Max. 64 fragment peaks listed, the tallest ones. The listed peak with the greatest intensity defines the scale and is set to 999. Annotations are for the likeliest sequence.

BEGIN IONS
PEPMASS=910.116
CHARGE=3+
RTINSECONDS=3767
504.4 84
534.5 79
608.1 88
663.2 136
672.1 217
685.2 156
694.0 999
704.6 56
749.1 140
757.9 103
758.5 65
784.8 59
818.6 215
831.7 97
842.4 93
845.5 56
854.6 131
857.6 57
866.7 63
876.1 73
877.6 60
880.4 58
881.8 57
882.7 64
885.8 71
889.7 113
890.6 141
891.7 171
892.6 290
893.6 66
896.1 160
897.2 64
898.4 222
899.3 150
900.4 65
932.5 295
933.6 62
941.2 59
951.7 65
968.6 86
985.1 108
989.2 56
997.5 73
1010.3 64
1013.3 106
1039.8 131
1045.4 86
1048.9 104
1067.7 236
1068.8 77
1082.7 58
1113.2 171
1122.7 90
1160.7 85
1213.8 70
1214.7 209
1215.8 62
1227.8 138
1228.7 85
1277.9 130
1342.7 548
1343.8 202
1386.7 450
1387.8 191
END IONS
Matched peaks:
504.4: y4
704.6: y6
932.5: y8
1160.7: y10
1386.7: y12
694.0: y12 2+
757.9: y13 2+
831.7: y14 2+
854.6: b8
968.6: b9
1067.7: b10
534.5: b10 2+
1214.7: b11
608.1: b11 2+
1342.7: b12
672.1: b12 2+
842.4: b15 2+
1013.3: b18 2+
1048.9: b19 2+
1113.2: b20 2+
1277.9: b23 2+
749.1: y13-H2O 2+
1082.7: y19-H2O 2+
1039.8: b19-H2O 2+
933.6: y8 isotope
1068.8: b10 isotope
1215.8: b11 isotope
1343.8: b12 isotope
1387.8: y12 isotope
Ranked matches: {"TFALNHGLNVFQPEDINNAESLER": "99%"}
Modified residues: none
Formula: C119H182N34O40
Bond coverage: 12 of 23

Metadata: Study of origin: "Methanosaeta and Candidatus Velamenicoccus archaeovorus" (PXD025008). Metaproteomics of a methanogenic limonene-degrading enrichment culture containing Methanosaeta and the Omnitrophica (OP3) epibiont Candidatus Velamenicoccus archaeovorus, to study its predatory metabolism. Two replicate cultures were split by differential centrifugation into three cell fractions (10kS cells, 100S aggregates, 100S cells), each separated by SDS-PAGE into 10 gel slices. The sample: run type: fraction series; organism: Methanosaeta and Candidatus Velamenicoccus archaeovorus (enrichment culture); material: cells; medium: methanogenic medium with limonene as carbon source; extract: 10 000 S pellet (10kS cells); fraction: gel slice 02. The sample was digested using trypsin. Spectra were recorded on LTQ Orbitrap Velos using CID fragmentation. Expect fragment mass errors of up to 0.5 m/z.